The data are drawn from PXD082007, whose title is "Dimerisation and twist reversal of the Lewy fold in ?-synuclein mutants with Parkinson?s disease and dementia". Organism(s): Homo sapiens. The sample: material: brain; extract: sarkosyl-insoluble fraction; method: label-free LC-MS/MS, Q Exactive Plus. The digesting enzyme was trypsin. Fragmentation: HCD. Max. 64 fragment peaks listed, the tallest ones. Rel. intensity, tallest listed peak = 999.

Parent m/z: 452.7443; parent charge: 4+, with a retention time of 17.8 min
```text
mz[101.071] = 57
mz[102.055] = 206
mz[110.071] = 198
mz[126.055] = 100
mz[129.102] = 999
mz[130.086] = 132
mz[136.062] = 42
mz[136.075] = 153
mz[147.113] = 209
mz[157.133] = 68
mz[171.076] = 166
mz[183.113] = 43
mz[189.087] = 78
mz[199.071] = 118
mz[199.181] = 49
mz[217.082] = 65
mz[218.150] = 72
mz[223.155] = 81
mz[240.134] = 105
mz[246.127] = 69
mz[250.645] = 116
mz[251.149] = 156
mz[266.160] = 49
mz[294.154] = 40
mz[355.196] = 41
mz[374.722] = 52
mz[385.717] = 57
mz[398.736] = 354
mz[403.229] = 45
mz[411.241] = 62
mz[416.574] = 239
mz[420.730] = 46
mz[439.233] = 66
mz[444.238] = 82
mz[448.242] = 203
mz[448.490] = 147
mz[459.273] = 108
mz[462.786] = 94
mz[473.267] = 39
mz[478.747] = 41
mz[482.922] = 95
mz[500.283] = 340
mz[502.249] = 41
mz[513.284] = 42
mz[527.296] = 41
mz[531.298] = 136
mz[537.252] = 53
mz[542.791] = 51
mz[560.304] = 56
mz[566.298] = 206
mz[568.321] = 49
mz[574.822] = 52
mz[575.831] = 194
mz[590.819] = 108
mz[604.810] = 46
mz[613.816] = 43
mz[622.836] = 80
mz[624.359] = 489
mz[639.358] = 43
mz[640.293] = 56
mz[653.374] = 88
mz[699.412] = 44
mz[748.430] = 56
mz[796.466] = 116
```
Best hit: ESSEKPPEKPAKPERV - 0.99
Formula: C78H130N22O27
Precursor error: +0.3 ppm
Explained intensity: 44%
Backbone bonds with an ion: 10 of 15
From protein: Microtubule-associated protein 1A (MAP1A, P78559)
Residues: 365-380
Taxon: Homo sapiens
Observed mass: 1806.948 Da
Specificity: one end was not made by the enzyme
Fragment annotation:
ion	m/z
y3	403.23
y4	500.28
y4++	250.65
y6	699.41
y7	796.47
y7++	398.74
y7+++	266.16
y8++	462.79
y10++	575.83
y11++	624.36
y11+++	416.57
y12+++	459.27
y14+++	531.30
y15+++	560.30
b2	217.08
b2-H2O	199.07
b6-H2O	640.29
a1	102.06
a2	189.09
p-H2O++++	448.24
p-NH3++++	448.49
int(EKP)	355.20